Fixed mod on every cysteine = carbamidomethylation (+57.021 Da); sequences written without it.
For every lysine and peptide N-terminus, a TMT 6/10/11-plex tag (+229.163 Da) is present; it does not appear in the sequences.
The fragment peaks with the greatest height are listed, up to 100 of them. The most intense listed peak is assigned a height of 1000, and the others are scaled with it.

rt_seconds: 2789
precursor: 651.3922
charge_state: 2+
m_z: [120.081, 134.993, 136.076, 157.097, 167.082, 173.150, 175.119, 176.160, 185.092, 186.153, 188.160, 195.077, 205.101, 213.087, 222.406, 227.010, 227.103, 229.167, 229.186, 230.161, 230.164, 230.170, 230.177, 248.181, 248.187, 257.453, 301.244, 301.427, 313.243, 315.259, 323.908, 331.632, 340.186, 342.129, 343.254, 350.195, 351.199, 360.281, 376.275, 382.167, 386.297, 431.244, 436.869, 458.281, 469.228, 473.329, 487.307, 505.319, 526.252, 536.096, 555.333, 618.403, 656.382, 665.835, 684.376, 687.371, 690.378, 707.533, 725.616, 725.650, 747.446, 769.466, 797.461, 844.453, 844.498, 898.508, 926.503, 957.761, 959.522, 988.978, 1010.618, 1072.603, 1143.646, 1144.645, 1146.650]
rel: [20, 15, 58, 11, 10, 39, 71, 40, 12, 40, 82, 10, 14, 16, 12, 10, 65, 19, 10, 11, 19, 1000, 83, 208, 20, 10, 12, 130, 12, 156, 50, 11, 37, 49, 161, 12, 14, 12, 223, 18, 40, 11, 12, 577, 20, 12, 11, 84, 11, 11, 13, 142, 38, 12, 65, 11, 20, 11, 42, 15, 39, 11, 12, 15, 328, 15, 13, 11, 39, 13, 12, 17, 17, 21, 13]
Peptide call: LDPELEK [0.60]; alternatively IDPELEK [0.40]
These differ only by I and L, which have the same mass.
Assigned peaks (best match): 185.09 [int. DP-CO] | 213.09 [int. DP] | 227.10 [int. PE] | 230.17 [intact tag] | 315.26 [a1] | 340.19 [int. PEL] | 342.13 [int. DPE] | 343.25 [b1] | 376.28 [y1] | 458.28 [b2] | 469.23 [int. PELE] | 487.31 [y2-H2O] | 505.32 [y2] | 555.33 [b3] | 618.40 [y3] | 656.38 [a4] | 684.38 [b4] | 747.45 [y4] | 769.47 [a5] | 797.46 [b5] | 844.50 [y5] | 898.51 [a6] | 926.50 [b6] | 959.52 [y6]

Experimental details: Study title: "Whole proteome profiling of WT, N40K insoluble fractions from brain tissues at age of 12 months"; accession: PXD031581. Species sampled: Mus musculus. The sample: run type: fraction series; material: hippocampus; time: 12 months of age; extract: RIPA-insoluble fraction (8 M urea, 2% SDS); tmt mix: wild type and N40K transgenic; fraction: 33. Peptides were generated by digestion with trypsin. Instrument: Q Exactive HF, HCD.